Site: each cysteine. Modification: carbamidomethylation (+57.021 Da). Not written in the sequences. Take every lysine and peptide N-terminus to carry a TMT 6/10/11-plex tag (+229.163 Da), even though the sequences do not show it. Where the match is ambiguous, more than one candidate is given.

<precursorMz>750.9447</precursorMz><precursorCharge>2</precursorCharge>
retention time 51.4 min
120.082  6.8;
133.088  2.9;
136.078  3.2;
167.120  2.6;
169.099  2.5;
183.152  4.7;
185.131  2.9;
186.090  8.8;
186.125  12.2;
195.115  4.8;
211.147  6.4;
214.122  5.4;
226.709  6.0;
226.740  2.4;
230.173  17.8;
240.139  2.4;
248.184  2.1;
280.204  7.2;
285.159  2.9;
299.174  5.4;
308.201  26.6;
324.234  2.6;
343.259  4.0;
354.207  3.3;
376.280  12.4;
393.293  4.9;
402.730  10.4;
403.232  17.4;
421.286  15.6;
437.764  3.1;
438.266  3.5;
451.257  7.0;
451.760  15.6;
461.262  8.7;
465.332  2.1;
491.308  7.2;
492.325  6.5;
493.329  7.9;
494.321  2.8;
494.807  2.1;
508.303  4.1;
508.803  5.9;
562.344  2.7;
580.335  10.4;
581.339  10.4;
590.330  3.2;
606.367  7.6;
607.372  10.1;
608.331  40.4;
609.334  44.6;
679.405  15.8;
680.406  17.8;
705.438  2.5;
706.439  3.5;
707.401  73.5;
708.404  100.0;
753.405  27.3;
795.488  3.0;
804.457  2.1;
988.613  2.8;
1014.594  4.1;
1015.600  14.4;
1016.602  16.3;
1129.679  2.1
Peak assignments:
ion	m/z
b3 +GSS	461.26
b4 +F	608.33
b5 +V	707.40
b6 +P	804.46
b8 +PL	1014.59
y3-H2O	285.16
y7-NH3	680.41
a4	580.34
a5	679.41
internal-LAN	299.17
internal-PPL	308.20
internal-PLL	324.23
internal-PPLL	421.29
internal-PPLLA	492.33
internal-PPLLAN	606.37
imm(F)	120.08
cleaved tag	230.17
Assignment: GSSFVPPLLANVA [0.90]
Elemental formula: C67[13C]4H114N15[15N]O19
Calculated mass: 1499.8551 Da
Error: +13.2 ppm
Bonds covered: 5 of 12
Observed mass: 1499.875 Da
Stretches of unproven order: G1-S3, P7-L8, L9-A13

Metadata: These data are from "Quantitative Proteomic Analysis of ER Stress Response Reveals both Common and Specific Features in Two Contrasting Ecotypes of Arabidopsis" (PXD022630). Sample source (organism): Arabidopsis thaliana. Peptides were produced with trypsin as the protease. These are HCD spectra acquired on Q Exactive.